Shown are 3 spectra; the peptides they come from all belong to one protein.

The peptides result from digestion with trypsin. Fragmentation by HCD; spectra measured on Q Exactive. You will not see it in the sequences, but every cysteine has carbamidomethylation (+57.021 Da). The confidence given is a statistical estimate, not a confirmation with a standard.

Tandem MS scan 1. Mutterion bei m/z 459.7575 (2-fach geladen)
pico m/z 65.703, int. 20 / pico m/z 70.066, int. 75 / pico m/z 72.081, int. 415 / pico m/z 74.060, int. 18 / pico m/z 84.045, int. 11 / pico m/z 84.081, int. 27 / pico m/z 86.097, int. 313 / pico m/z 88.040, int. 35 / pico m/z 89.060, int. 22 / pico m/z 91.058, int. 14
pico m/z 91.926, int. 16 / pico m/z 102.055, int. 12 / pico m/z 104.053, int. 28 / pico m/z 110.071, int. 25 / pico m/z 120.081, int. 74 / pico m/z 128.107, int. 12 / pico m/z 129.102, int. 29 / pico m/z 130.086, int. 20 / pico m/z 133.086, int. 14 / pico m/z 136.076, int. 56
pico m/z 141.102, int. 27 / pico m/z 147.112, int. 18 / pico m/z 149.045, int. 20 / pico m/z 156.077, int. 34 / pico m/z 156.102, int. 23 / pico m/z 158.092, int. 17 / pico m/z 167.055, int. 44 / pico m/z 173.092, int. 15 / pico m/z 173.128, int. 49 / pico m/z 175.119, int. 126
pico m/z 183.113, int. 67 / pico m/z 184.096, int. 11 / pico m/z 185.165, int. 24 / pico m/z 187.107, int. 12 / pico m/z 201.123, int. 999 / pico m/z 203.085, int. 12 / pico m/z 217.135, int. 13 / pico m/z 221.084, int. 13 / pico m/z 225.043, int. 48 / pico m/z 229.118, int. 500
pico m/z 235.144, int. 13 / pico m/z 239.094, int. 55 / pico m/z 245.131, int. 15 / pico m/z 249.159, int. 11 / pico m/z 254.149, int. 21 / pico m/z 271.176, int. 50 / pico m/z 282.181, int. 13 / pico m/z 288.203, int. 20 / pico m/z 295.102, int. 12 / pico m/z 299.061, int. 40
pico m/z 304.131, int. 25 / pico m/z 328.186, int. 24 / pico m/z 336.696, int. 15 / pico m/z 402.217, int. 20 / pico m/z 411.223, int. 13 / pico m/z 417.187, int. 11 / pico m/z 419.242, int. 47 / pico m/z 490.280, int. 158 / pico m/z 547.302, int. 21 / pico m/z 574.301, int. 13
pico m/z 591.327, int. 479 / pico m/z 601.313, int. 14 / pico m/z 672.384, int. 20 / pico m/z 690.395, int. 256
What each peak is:
a2: 201.123
b2: 229.118
y5: 591.327
imm V: 72.081
imm L/I: 86.097
y6: 690.395
y4: 490.280
y1: 175.119
y2-NH3: 271.176
y3: 419.242
a1: 88.040
imm M: 104.053
internal TAM: 304.131
b3: 328.186
y2: 288.203
y6-H2O: 672.384
y3-NH3: 402.217
imm T: 74.060
y1-NH3: 158.092
y6-H2O²⁺: 336.696
internal TA: 173.092
internal ML: 245.131
b4-H2O: 411.223
y5-NH3: 574.301
internal ML-CO: 217.135
internal AM: 203.085
Match: DLVTAMLR
Probability: 0.99

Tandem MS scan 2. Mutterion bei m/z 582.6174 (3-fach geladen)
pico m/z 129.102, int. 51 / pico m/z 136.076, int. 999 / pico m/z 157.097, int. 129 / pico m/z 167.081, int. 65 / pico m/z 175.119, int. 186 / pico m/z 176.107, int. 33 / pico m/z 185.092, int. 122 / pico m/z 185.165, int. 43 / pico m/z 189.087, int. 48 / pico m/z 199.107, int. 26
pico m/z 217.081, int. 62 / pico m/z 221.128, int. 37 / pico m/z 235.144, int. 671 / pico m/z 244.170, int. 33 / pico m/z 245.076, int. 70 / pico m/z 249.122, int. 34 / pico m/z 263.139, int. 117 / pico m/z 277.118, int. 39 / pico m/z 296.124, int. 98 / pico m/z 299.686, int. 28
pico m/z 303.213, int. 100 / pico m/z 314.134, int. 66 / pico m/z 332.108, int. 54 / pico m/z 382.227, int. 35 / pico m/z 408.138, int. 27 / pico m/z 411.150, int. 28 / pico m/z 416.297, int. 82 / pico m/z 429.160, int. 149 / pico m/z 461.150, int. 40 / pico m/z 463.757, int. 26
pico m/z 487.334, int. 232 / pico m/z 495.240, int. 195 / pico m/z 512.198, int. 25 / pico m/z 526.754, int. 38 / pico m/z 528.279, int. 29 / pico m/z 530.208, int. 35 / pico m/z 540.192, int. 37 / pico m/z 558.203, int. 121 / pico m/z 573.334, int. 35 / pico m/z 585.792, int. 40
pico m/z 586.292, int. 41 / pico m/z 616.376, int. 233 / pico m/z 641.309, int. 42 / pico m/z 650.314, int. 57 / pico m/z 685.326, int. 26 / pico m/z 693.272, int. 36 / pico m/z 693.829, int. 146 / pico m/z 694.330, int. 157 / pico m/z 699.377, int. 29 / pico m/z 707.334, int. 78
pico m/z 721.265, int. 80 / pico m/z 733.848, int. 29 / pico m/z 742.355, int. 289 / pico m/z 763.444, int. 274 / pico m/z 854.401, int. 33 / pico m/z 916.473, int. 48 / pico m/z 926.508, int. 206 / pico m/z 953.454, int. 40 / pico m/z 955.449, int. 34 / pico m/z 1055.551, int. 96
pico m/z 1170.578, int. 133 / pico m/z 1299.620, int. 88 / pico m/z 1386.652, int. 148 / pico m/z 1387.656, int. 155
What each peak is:
imm Y: 136.076
a2: 235.144
y12²⁺: 742.355
y6: 763.444
y5: 616.376
y4: 487.334
y7: 926.508
y12³⁺: 495.240
y1: 175.119
y11²⁺ M+1: 694.330
y11 M+1: 1387.656
internal PSED: 429.160
y11: 1386.652
y11²⁺: 693.829
y9: 1170.578
internal PS-CO: 157.097
internal PS: 185.092
internal PSEDE: 558.203
b2: 263.139
y2: 303.213
internal PSE-H2O: 296.124
y8: 1055.551
y10: 1299.620
y3: 416.297
internal PSEDEY: 721.265
internal ED: 245.076
internal PSE: 314.134
internal PS-H2O: 167.081
internal SE: 217.081
y10²⁺: 650.314
internal SED: 332.108
internal SE-CO: 189.087
y10-H2O²⁺: 641.309
y9²⁺ M+1: 586.292
y9²⁺: 585.792
internal SEDE: 461.150
internal FE: 277.118
y6²⁺: 382.227
internal FE-CO: 249.122
y4²⁺: 244.170
y8²⁺: 528.279
y12-NH3²⁺: 733.848
y5-H2O²⁺: 299.686
internal DEY: 408.138
y7²⁺: 463.757
Match: VYPSEDEYFEAIKR
Probability: 0.99

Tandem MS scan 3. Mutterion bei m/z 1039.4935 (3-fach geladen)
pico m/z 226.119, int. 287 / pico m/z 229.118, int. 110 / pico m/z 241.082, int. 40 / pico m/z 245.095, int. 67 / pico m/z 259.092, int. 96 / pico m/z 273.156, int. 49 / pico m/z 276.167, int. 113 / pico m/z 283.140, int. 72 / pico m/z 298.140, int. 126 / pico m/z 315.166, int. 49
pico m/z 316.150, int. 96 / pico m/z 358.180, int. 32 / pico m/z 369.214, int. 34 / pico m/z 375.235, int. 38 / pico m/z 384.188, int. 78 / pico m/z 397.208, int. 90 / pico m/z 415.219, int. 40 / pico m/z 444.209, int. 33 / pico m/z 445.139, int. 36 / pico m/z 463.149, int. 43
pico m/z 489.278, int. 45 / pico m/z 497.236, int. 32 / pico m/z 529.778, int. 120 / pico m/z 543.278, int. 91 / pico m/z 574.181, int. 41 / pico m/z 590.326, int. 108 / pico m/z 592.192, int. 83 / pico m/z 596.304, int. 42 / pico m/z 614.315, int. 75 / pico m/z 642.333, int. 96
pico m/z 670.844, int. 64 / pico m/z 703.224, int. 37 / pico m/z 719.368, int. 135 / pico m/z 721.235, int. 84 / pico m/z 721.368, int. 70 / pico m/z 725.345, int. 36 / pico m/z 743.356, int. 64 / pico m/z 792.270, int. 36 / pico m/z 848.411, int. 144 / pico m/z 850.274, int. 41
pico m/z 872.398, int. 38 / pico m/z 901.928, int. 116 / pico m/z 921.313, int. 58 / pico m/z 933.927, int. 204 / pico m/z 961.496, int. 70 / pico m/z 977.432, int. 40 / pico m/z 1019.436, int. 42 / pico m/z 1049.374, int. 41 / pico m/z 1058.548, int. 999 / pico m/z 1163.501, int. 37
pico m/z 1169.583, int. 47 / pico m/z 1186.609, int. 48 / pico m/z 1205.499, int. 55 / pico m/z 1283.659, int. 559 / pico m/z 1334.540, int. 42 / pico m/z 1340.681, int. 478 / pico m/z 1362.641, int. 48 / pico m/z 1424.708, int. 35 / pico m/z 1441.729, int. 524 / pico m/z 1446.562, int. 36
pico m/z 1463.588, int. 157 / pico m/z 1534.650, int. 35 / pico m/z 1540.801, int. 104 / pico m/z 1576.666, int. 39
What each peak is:
y9: 1058.548
y11: 1283.659
y13: 1441.729
y12: 1340.681
internal PQ: 226.119
b13: 1463.588
y7: 848.411
y6: 719.368
b3-H2O: 298.140
y9²⁺: 529.778
y2: 276.167
b2: 229.118
y5: 590.326
y14: 1540.801
b3: 316.150
internal EE: 259.092
y11²⁺: 642.333
b5: 543.278
b4-H2O: 397.208
internal TGPQ: 384.188
b6: 614.315
internal GPQ: 283.140
y13²⁺: 721.368
y8: 961.496
y12²⁺: 670.844
b7: 743.356
b11: 1205.499
internal SVQ: 315.166
y10: 1186.609
y10-NH3: 1169.583
y4: 489.278
internal EEM[Oxidation]G: 463.149
b9: 1019.436
b12: 1334.540
b6-H2O: 596.304
internal EE-H2O: 241.082
b4: 415.219
b14: 1576.666
y3: 375.235
b8: 872.398
b7-H2O: 725.345
b13-NH3: 1446.562
y13-NH3: 1424.708
internal ESVQ: 444.209
Match: VESVQAEEM[Oxidation]GEEELVTGPQPLEETNVTR
Probability: 0.99

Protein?
PTS system fructose/mannose-specific IIC component (COPRO5265_1497, B5Y675, Coprothermobacter proteolyticus).

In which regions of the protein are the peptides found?
VESVQAEEMGEEELVTGPQPLEETNVTR (252-279), DLVTAMLR (281-288), VYPSEDEYFEAIKR (318-331).

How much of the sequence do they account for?
The covered part amounts to 50 of 544 residues (9%).